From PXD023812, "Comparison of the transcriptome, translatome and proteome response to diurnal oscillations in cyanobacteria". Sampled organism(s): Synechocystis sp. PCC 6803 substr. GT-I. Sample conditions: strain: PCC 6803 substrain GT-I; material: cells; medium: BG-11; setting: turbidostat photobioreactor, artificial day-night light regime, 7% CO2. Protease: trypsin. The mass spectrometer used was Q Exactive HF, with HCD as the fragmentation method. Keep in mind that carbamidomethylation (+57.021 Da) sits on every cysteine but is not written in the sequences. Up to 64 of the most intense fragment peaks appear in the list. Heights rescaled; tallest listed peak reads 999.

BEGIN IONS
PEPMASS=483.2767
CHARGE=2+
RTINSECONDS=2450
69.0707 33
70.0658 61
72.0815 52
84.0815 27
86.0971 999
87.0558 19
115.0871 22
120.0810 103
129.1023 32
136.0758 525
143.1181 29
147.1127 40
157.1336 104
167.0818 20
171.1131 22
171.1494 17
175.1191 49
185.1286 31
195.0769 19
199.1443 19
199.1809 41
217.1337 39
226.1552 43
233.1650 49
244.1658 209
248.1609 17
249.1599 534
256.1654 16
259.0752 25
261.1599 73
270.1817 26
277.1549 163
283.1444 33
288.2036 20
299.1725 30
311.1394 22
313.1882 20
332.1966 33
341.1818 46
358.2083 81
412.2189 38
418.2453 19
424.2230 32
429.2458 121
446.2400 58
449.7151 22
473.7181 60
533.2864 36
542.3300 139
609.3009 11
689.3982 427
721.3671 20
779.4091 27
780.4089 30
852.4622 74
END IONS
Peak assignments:
mz,ion
147.1127,y1 +K
244.1658,y2 +P
358.2083,y3 +N
429.2458,y4 +A
542.3300,y5 +L
689.3982,y6 +F
852.4622,y7 +Y
277.1549,b2 +IY
424.2230,b3 +F
129.1023,y1-H2O
226.1552,y2-H2O
341.1818,y3-NH3
412.2189,y4-NH3
249.1599,a2
157.1336,int LA-CO
185.1286,int LA
233.1650,int FL-CO
261.1599,int FL
283.1444,int YF-CO
299.1725,int LAN
311.1394,int YF
332.1966,int FLA
446.2400,int FLAN
70.0658,P immonium
84.0815,K-NH3 immonium
86.0971,L/I immonium
87.0558,N immonium
120.0810,F immonium
136.0758,Y immonium
Proposed sequence: IYFLANPK
Chance of being right: 99%
Modified residues: none | Explained intensity: 85% | Protein: ArsR family transcriptional regulatory protein (sll5035, Q6ZEU5) | Species: Synechocystis sp. | Order not shown by the fragments: none